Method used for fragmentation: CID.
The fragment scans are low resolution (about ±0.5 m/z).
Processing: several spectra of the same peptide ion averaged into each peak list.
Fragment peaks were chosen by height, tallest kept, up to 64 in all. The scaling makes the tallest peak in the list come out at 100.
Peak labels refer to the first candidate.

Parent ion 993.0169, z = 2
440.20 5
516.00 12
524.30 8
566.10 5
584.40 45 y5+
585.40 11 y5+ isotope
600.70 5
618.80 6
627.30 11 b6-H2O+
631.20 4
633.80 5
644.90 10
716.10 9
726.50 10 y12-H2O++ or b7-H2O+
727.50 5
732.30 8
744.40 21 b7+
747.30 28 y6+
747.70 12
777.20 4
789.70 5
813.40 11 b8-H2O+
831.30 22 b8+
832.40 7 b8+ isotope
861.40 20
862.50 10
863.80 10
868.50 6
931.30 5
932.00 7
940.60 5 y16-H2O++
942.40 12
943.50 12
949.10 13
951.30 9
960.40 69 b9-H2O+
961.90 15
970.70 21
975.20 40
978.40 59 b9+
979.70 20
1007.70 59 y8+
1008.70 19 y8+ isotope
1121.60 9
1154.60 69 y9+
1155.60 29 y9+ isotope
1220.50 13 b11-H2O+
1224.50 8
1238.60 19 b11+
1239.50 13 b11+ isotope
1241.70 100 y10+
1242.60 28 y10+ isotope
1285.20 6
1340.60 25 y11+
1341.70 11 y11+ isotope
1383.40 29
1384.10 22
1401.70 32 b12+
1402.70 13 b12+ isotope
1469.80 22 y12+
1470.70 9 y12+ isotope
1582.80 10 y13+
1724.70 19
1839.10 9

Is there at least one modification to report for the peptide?
No modifications to list.

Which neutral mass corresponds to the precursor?
Using (m/z − 1.00728) × 2, the mass is 1984.019 Da.

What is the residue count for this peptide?
Its length is 17 residues.

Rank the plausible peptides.
SDSLIEVSFPYYPLLNK, probability 99%

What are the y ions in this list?
y5, y6, y8, y9, y10, y11, y12 and y13.